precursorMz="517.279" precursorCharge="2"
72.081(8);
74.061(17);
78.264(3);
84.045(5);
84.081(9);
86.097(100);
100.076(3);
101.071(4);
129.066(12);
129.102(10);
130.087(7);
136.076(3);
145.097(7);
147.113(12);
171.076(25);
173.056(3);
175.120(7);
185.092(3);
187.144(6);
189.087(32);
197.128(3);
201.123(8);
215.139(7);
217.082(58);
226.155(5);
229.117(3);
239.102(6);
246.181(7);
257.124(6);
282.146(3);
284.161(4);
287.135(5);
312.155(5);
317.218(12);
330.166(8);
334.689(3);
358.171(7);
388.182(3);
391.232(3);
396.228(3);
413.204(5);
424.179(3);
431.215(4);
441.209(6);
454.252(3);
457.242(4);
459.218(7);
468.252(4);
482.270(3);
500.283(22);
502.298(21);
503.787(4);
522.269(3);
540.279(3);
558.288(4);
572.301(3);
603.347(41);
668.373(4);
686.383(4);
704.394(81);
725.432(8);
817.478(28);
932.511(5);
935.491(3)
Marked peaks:
ion	m/z
V immonium	72.081
a1	74.061
Q-NH3 immonium	84.045
K-NH3 immonium	84.081
L/I immonium	86.097
Q immonium	101.071
y1-H2O	129.102
y1-NH3	130.087
y1	147.113
internal-IT-CO	187.144
a2	189.087
internal-IT-H2O	197.128
internal-DI-CO	201.123
internal-IT	215.139
b2	217.082
internal-DI	229.117
y2	246.181
internal-GQA	257.124
internal-TGQ	287.135
b3-H2O	312.155
y3	317.218
b3	330.166
internal-TGQA	358.171
internal-TTGQ	388.182
b4-H2O	413.204
b4	431.215
y5	502.298
y6	603.347
y7-H2O	686.383
y7	704.394
y8	817.478
y9	932.511
First choice: TDITTGQAVK 0.99
Chemical formula: C43H76N12O17; Calculated mass: 1032.5451 Da; Cleavages seen: 8 of 9; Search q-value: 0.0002; Protein's organism: Segatella baroniae

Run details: The sample is from Segatella baroniae B14. Recorded for this sample: strain: B14; material: cells; medium: M2-B. Digested with trypsin. Fragmentation was carried out by HCD, with Q Exactive HF as the instrument.